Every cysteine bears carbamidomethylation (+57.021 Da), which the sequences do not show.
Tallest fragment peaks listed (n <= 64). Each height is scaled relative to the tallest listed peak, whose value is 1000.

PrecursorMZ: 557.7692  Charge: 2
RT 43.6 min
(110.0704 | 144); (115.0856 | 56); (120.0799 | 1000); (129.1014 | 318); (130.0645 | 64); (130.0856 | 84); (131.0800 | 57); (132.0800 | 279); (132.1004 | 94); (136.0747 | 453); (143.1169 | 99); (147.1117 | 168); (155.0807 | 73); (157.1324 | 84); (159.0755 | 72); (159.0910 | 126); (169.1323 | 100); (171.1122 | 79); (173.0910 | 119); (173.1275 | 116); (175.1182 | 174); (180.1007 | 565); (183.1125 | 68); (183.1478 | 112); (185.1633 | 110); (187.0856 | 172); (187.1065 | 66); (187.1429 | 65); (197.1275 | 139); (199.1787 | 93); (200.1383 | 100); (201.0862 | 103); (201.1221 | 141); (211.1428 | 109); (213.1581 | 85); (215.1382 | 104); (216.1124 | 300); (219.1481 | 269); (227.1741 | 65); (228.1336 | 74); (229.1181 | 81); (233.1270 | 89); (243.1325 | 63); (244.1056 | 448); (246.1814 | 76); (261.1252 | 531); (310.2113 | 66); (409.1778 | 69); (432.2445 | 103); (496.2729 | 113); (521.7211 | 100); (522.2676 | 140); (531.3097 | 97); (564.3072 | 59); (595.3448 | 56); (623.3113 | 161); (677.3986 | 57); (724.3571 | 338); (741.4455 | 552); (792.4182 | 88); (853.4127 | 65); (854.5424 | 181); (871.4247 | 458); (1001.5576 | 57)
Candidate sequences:
  GWFTTEFAR [very strong]
Modified residues: none
Formula: C53H71N13O14
Calculated mass: 1113.5243 Da
Precursor error: -0.4 ppm
Bonds covered: 5 of 8
Measured neutral mass: 1113.524 Da
Residues whose order the peaks leave open: G1-W2, E6-A8
Identified fragments: {"imm(F)": 120.0799, "imm(W)": 159.0910, "y(1)": 175.1182, "a(2)": 216.1124, "b(2)": 244.1056, "y(4)": 522.2676, "y(5)": 623.3113, "y(6)": 724.3571, "y(7)-18": 853.4127, "y(7)": 871.4247}

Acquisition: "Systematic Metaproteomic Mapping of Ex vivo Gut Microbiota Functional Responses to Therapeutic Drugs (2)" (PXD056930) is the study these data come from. Recorded for this sample: organism: human gut metagenome; material: feces (ex vivo cultured gut microbiota). Cleaved with trypsin. Run on Orbitrap Exploris 480, fragmented with HCD.